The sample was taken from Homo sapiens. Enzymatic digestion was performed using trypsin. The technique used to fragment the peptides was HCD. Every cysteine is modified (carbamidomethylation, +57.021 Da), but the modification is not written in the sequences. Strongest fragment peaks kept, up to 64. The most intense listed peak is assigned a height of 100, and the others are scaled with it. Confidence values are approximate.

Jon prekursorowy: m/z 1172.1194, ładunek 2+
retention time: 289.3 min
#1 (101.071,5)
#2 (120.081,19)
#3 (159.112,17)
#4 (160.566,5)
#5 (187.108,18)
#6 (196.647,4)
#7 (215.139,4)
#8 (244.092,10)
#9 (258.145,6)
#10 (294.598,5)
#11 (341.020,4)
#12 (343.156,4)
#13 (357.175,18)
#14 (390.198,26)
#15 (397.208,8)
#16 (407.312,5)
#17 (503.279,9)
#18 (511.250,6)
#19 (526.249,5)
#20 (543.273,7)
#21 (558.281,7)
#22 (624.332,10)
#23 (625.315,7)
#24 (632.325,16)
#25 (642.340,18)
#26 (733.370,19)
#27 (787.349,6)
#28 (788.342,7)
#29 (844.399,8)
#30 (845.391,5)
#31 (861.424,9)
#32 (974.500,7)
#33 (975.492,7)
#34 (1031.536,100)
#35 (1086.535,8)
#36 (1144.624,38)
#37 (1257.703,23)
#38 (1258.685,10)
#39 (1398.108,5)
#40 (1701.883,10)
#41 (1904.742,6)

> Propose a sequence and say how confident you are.
SVLDQVTDDILIGIQTEINEK (confidence 99%)

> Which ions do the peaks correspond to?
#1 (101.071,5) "imm. Q"
#2 (120.081,19) "unknown"
#3 (159.112,17) "a2"
#4 (160.566,5) "unknown"
#5 (187.108,18) "b2"
#6 (196.647,4) "unknown"
#7 (215.139,4) "unknown"
#8 (244.092,10) "internal DQ"
#9 (258.145,6) "y2-H2O"
#10 (294.598,5) "unknown"
#11 (341.020,4) "unknown"
#12 (343.156,4) "unknown"
#13 (357.175,18) "internal LDQ"
#14 (390.198,26) "y3"
#15 (397.208,8) "b4-H2O"
#16 (407.312,5) "unknown"
#17 (503.279,9) "y4"
#18 (511.250,6) "unknown"
#19 (526.249,5) "b5-NH3"
#20 (543.273,7) "b5"
#21 (558.281,7) "unknown"
#22 (624.332,10) "b6-H2O"
#23 (625.315,7) "b6-NH3"
#24 (632.325,16) "y5"
#25 (642.340,18) "b6"
#26 (733.370,19) "y6"
#27 (787.349,6) "unknown"
#28 (788.342,7) "unknown"
#29 (844.399,8) "y7-NH3"
#30 (845.391,5) "unknown"
#31 (861.424,9) "y7"
#32 (974.500,7) "y8"
#33 (975.492,7) "unknown"
#34 (1031.536,100) "y9"
#35 (1086.535,8) "b10"
#36 (1144.624,38) "y10"
#37 (1257.703,23) "y11"
#38 (1258.685,10) "unknown"
#39 (1398.108,5) "unknown"
#40 (1701.883,10) "y15"
#41 (1904.742,6) "unknown"

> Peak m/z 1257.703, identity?
At m/z 1257.703 the ion is y11, which denotes the last 11 residues (LIGIQTEINEK), charge 1+.

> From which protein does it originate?
Ciliary-associated calcium-binding coiled-coil protein 1 (CABCOCO1, Q8IVU9), residues 170 to 190.

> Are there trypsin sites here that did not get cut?
No, none.

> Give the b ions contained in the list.
b2, b5, b6 and b10.